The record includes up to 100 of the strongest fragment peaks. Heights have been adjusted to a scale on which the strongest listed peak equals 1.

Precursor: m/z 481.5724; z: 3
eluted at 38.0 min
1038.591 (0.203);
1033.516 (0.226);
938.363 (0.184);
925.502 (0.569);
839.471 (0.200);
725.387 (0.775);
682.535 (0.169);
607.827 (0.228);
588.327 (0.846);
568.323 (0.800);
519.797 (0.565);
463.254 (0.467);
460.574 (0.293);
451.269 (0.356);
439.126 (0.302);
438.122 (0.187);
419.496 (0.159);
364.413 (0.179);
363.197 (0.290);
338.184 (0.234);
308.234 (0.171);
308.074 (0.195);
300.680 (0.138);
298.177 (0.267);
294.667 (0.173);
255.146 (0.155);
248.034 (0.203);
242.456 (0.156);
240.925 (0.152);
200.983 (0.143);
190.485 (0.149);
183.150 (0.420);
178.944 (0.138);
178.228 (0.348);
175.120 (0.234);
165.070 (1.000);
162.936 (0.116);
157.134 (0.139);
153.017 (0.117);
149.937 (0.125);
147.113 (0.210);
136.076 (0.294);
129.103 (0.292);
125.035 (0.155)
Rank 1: M[Oxidation]C[Carbamidomethyl]PLSIHHIYR (99%)
Elemental formula: C63H99N19O16S2
Precursor error: -0.3 ppm
Residues whose order the peaks leave open: M1-C2, S5-I6
Ions assigned: 588.327 y4, 568.323 y9^2, 725.387 y5, 925.502 y7, 519.797 y8^2, 463.254 y7^2, 451.269 y3, 136.076 Y immonium, 363.197 y5^2, 298.177 internal PLS, 338.184 y2, 175.120 y1, 1038.591 y8, 308.074 b2, 294.667 y4^2

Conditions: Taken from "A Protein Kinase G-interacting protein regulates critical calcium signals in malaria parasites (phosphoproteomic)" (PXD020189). Taxon: Plasmodium berghei ANKA. Sample conditions: strain: ANKA. Digestion was done with trypsin. Data acquired on Orbitrap Fusion Lumos.